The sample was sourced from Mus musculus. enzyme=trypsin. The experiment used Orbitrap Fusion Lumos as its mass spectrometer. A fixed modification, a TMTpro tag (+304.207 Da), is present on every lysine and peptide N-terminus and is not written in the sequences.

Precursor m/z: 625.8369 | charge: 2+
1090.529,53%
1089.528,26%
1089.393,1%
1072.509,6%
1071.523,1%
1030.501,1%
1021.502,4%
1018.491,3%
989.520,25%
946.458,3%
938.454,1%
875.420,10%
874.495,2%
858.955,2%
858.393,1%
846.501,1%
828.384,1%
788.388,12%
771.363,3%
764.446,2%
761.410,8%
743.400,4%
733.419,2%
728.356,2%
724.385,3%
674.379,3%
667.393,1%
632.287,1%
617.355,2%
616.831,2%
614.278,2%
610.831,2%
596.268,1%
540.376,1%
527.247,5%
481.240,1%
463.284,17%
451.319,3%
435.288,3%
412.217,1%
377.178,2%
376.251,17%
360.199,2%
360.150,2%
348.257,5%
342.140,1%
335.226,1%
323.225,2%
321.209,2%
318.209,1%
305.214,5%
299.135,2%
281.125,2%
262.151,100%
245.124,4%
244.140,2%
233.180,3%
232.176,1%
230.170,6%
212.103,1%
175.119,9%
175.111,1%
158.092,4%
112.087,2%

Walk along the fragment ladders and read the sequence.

In neutral form, the 2+ precursor at m/z 625.8369 has a mass of 1249.659 Da.

y ladder from the C-terminus, baseline water + proton = 19.018:
y1 175.119: +156.101 = R
y2 262.151: +87.032 = S
y3 377.178: +115.027 = D
y(n) 788.388: +411.210 = a stretch that the mass alone does not identify
y(n) 875.420: +87.032 = S
Last y -> MH+ (whole peptide): 375.25 = A with the terminal +304.21

The b ladder begins at 1.007 (a proton) and is read from the N-terminus:
b1 376.251: +375.244 = A with the terminal +304.21
b2 463.284: +87.033 = S
b4 617.355: +154.071 = possibly G + P
b5 674.379: +57.024 = G
b6 761.410: +87.031 = S
b7 874.495: +113.085 = L/I
b8 989.520: +115.025 = D
From: last b ion; to: whole peptide (MH+ - H2O); difference: 243.14 = possibly R + S

Together the steps give AS[gap 154.071]GSLDSR, with each open stretch written as its mass. Read L as L or I.

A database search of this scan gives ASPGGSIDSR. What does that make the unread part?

154.071 Da is PG, whose residues add up to 154.074.
Whole peptide: calculated 1249.659 Da, measured 1249.659.

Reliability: 99%
Explained peaks: 112.087 [imm. R-NH3]; 158.092 [y1-NH3]; 175.119 [y1]; 212.103 [int(PGG)]; 244.140 [y2-H2O]; 245.124 [y2-NH3]; 262.151 [y2]; 299.135 [int(SPGG)]; 305.214 [tag ion]; 348.257 [a1]; 360.150 [y3-NH3]; 376.251 [b1]; 377.178 [y3]; 412.217 [int(PGGSI)]; 435.288 [a2]; 463.284 [b2]; 527.247 [int(PGGSID)]; 616.831 [prec-H2O(2+)]; 617.355 [b4]; 674.379 [b5]; 733.419 [a6]; 743.400 [b6-H2O]; 761.410 [b6]; 771.363 [y8-NH3]; 788.388 [y8]; 846.501 [a7]; 858.393 [y9-NH3]; 874.495 [b7]; 875.420 [y9]; 989.520 [b8]